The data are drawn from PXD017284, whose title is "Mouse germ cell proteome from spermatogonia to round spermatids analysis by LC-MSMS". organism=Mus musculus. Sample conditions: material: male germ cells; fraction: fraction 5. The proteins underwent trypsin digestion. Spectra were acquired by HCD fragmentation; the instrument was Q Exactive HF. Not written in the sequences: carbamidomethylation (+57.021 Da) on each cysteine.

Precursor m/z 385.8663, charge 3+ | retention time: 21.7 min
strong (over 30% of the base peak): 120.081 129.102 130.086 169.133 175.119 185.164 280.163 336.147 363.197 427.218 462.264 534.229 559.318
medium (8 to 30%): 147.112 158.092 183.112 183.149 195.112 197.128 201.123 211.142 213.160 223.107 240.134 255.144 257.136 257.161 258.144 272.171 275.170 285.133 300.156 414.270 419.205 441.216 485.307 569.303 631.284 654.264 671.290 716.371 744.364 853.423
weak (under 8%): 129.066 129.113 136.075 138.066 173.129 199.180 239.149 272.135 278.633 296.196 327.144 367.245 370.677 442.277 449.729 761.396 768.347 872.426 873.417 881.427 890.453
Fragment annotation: 120.081 = F immonium; 129.102 = y1-H2O; 129.113 = R immonium; 130.086 = y1-NH3; 147.112 = y1; 257.136 = a2; 257.161 = y2-H2O; 258.144 = y2-NH3; 275.170 = y2; 278.633 = b4^2; 285.133 = b2; 327.144 = b5-H2O^2; 336.147 = b5^2; 419.205 = int FDR; 441.216 = b7^2; 485.307 = y4; 534.229 = int FDRD; 654.264 = b5-NH3; 671.290 = b5; 768.347 = b6; 853.423 = a7; 881.427 = b7
Best candidate: HFDRDPLQK
P(correct): 0.99
Alternative assignments: none found
Mods: none; Calculated mass: 1154.5833 Da; Error: -5.3 ppm; Matched intensity: 39%; Taxon: Mus musculus; Measured neutral mass: 1154.577 Da; Specificity: one end was not made by the enzyme; Residues the ladder does not order: H1-F2, D3-R4